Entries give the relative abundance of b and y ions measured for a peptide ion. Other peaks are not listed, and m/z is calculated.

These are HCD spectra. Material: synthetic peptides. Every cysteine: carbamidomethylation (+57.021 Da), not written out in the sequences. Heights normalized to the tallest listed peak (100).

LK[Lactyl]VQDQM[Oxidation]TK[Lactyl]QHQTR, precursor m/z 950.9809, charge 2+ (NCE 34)
<peaks>
175.119 / 17 <y1+>
276.167 / 17 <y2+>
314.207 / 100 <b2+>
404.225 / 25 <y3+>
413.276 / 23 <b3+>
541.284 / 39 <y4+>
669.343 / 29 <y5+>
869.459 / 14 <y6+>
970.506 / 18 <y7+>
</peaks>

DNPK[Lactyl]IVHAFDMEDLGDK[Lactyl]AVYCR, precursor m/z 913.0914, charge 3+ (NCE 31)
<peaks>
175.119 / 100 <y1+>
230.077 / 59 <b2+>
249.610 / 2 <y3++>
527.246 / 39 <b4+>
597.281 / 18 <y4+>
634.801 / 8 <y10++>
640.330 / 9 <b5+>
668.318 / 5 <y5+>
739.398 / 7 <b6+>
764.842 / 2 <y12++>
849.396 / 6 <b14++>
935.420 / 13 <b16++>
1040.483 / 19 <y8+>
1094.563 / 21 <b9+>
1120.531 / 11 <b19++>
1153.567 / 2 <y9+>
1209.590 / 12 <b10+>
1397.637 / 4 <y11+>
1469.673 / 6 <b12+>
1584.700 / 1 <b13+>
1697.784 / 1 <b14+>
1754.805 / 7 <b15+>
1869.832 / 2 <b16+>
</peaks>

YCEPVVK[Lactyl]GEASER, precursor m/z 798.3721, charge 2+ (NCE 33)
<peaks>
175.119 / 25 <y1+>
304.162 / 7 <y2+>
391.194 / 4 <y3+>
424.709 / 2 <y7++>
462.231 / 9 <y4+>
474.243 / 3 <y8++>
572.304 / 18 <y10++>
591.273 / 4 <y5+>
648.295 / 42 <y6+>
848.411 / 41 <y7+>
947.479 / 36 <y8+>
1046.548 / 13 <y9+>
1143.600 / 100 <y10+>
1272.643 / 34 <y11+>
</peaks>

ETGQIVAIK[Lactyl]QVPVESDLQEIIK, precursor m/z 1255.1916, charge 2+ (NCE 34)
<peaks>
147.113 / 6 <y1+>
231.098 / 5 <b2+>
260.197 / 4 <y2+>
373.281 / 4 <y3+>
416.178 / 20 <b4+>
502.324 / 8 <y4+>
529.262 / 11 <b5+>
628.330 / 8 <b6+>
630.382 / 7 <y5+>
699.367 / 19 <b7+>
743.466 / 11 <y6+>
812.451 / 7 <b8+>
858.493 / 7 <y7+>
945.525 / 13 <y8+>
1074.568 / 9 <y9+>
1270.689 / 100 <y11+>
1369.757 / 16 <y12+>
1497.816 / 9 <y13+>
1697.932 / 20 <y14+>
1811.016 / 7 <y15+>
1882.053 / 10 <y16+>
</peaks>

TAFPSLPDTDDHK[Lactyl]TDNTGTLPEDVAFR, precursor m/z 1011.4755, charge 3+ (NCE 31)
<peaks>
173.092 / 68 <b2+>
175.119 / 21 <y1+>
304.164 / 2 <y5++>
320.160 / 24 <b3+>
322.187 / 4 <y2+>
393.224 / 13 <y3+>
417.211 / 14 <y7++>
417.213 / 14 <b4+>
473.753 / 4 <y8++>
492.293 / 11 <y4+>
504.245 / 4 <b5+>
524.277 / 3 <y9++>
607.320 / 13 <y5+>
617.329 / 15 <b6+>
660.333 / 1 <y12++>
736.362 / 4 <y6+>
749.346 / 1 <b13++>
833.415 / 72 <y7+>
914.405 / 2 <b16++>
946.499 / 17 <y8+>
993.440 / 1 <b18++>
994.471 / 18 <y17++>
1047.547 / 9 <y9+>
1102.509 / 9 <y19++>
1104.568 / 24 <y10+>
1160.022 / 4 <y20++>
1205.616 / 6 <y11+>
1208.549 / 100 <y21++>
1265.091 / 15 <y22++>
1308.607 / 34 <y23++>
1319.659 / 10 <y12+>
1356.120 / 2 <b25++>
1357.133 / 42 <y24++>
1429.654 / 1 <b26++>
1535.734 / 9 <y14+>
1735.850 / 1 <y15+>
1987.936 / 3 <y17+>
</peaks>

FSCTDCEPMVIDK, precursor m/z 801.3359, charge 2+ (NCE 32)
<peaks>
147.113 / 100 <y1+>
235.108 / 16 <b2+>
262.140 / 71 <y2+>
375.224 / 54 <y3+>
395.138 / 7 <b3+>
416.218 / 6 <y7++>
474.292 / 23 <y4+>
496.186 / 5 <b4+>
496.233 / 4 <y8++>
611.213 / 4 <b5+>
702.385 / 66 <y6+>
831.428 / 14 <y7+>
991.459 / 12 <y8+>
997.339 / 1 <b8+>
1106.486 / 23 <y9+>
1207.533 / 36 <y10+>
1227.448 / 2 <b10+>
1367.564 / 5 <y11+>
1454.596 / 5 <y12+>
</peaks>

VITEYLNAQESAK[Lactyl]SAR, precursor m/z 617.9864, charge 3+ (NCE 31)
<peaks>
175.119 / 24 <y1+>
213.160 / 54 <b2+>
246.156 / 14 <y2+>
267.156 / 5 <y4++>
302.674 / 3 <y5++>
314.207 / 10 <b3+>
333.188 / 55 <y3+>
346.190 / 9 <y6++>
443.250 / 12 <b4+>
474.741 / 2 <y8++>
510.259 / 1 <y9++>
533.304 / 44 <y4+>
604.341 / 46 <y5+>
606.313 / 29 <b5+>
691.373 / 100 <y6+>
705.355 / 2 <y12++>
719.397 / 15 <b6+>
760.386 / 1 <b13++>
820.416 / 95 <y7+>
833.440 / 9 <b7+>
904.477 / 9 <b8+>
948.474 / 33 <y8+>
1019.512 / 18 <y9+>
1032.536 / 2 <b9+>
1133.555 / 21 <y10+>
1161.579 / 1 <b10+>
1246.639 / 8 <y11+>
1248.611 / 1 <b11+>
1409.702 / 2 <y12+>
1538.745 / 1 <y13+>
</peaks>

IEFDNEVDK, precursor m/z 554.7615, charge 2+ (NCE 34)
<peaks>
147.113 / 10 <y1+>
243.134 / 43 <b2+>
262.140 / 20 <y2+>
361.208 / 20 <y3+>
390.202 / 1 <b3+>
433.698 / 1 <y7++>
490.251 / 7 <y4+>
505.229 / 1 <b4+>
604.294 / 27 <y5+>
719.321 / 26 <y6+>
748.315 / 1 <b6+>
866.389 / 100 <y7+>
995.432 / 47 <y8+>
</peaks>

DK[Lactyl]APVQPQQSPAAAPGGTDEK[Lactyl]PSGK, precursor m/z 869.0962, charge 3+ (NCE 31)
<peaks>
147.113 / 8 <y1+>
204.134 / 5 <y2+>
291.166 / 3 <y3+>
316.150 / 36 <b2+>
356.187 / 2 <b6++>
359.193 / 2 <y6++>
387.187 / 68 <b3+>
388.219 / 55 <y4+>
468.743 / 1 <b8++>
484.240 / 3 <b4+>
524.251 / 3 <y10++>
532.772 / 3 <b9++>
572.778 / 52 <y11++>
576.288 / 4 <b10++>
583.309 / 11 <b5+>
588.335 / 16 <y5+>
608.296 / 7 <y12++>
643.815 / 1 <y13++>
660.333 / 1 <b12++>
695.852 / 1 <b13++>
711.367 / 31 <b6+>
717.378 / 20 <y6+>
727.860 / 9 <y15++>
771.376 / 4 <y16++>
808.407 / 4 <b16++>
832.405 / 2 <y7+>
835.405 / 5 <y17++>
936.479 / 3 <b8+>
947.961 / 11 <y19++>
990.474 / 11 <y9+>
1047.495 / 21 <y10+>
1064.537 / 3 <b9+>
1110.051 / 1 <y22++>
1144.548 / 100 <y11+>
1145.569 / 67 <y23++>
1151.569 / 6 <b10+>
1215.585 / 9 <y12+>
1248.622 / 1 <b11+>
1286.622 / 5 <y13+>
1319.659 / 1 <b12+>
1357.659 / 1 <y14+>
1390.696 / 1 <b13+>
1454.712 / 15 <y15+>
1461.733 / 3 <b14+>
1541.744 / 2 <y16+>
</peaks>

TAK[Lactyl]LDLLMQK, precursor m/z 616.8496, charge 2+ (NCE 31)
<peaks>
147.113 / 54 <y1+>
173.092 / 69 <b2+>
275.171 / 48 <y2+>
373.208 / 98 <b3+>
374.207 / 20 <y6++>
406.212 / 58 <y3+>
519.296 / 27 <y4+>
530.807 / 20 <y8++>
566.326 / 3 <y9++>
601.319 / 11 <b5+>
632.380 / 32 <y5+>
714.403 / 17 <b6+>
747.407 / 100 <y6+>
827.487 / 4 <b7+>
860.491 / 95 <y7+>
1060.607 / 43 <y8+>
1086.586 / 1 <b9+>
1131.644 / 5 <y9+>
</peaks>

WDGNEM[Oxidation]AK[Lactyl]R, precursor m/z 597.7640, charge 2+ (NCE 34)
<peaks>
175.119 / 100 <y1+>
302.114 / 11 <b2+>
375.235 / 20 <y2+>
446.272 / 32 <y3+>
593.308 / 16 <y4+>
722.350 / 12 <y5+>
836.393 / 9 <y6+>
893.415 / 37 <y7+>
1008.441 / 46 <y8+>
</peaks>

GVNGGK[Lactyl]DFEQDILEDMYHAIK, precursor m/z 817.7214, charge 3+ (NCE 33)
<peaks>
136.074 / 33 <Y immonium>
147.113 / 31 <y1+>
157.097 / 29 <b2+>
260.197 / 13 <y2+>
271.140 / 12 <b3+>
328.162 / 8 <b4+>
331.234 / 22 <y3+>
468.293 / 38 <y4+>
560.279 / 9 <y9++>
585.299 / 5 <b6+>
631.356 / 19 <y5+>
700.326 / 10 <b7+>
762.397 / 26 <y6+>
876.419 / 8 <y14++>
877.424 / 49 <y7+>
933.933 / 7 <y15++>
1006.466 / 76 <y8+>
1091.012 / 7 <y18++>
1119.550 / 100 <y9+>
1219.523 / 17 <b11+>
1232.634 / 29 <y10+>
1347.661 / 23 <y11+>
1475.720 / 8 <y12+>
1604.762 / 11 <y13+>
1751.831 / 6 <y14+>
1866.858 / 6 <y15+>
</peaks>

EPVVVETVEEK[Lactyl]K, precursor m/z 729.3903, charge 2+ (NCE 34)
<peaks>
147.113 / 48 <y1+>
227.103 / 13 <b2+>
326.171 / 4 <b3+>
347.229 / 17 <y2+>
425.239 / 10 <b4+>
656.338 / 20 <b11++>
805.430 / 100 <y6+>
934.473 / 5 <y7+>
</peaks>

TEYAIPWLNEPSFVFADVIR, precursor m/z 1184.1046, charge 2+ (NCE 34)
<peaks>
175.119 / 22 <y1+>
231.098 / 100 <b2+>
288.203 / 7 <y2+>
387.271 / 44 <y3+>
394.161 / 94 <b3+>
465.198 / 45 <b4+>
502.298 / 7 <y4+>
573.336 / 6 <y5+>
578.282 / 3 <b5+>
720.404 / 13 <y6+>
819.472 / 6 <y7+>
966.541 / 3 <y8+>
1053.573 / 5 <y9+>
1133.581 / 6 <y19++>
1150.625 / 74 <y10+>
1279.668 / 12 <y11+>
1393.711 / 23 <y12+>
1506.795 / 13 <y13+>
1692.874 / 3 <y14+>
1789.927 / 34 <y15+>
</peaks>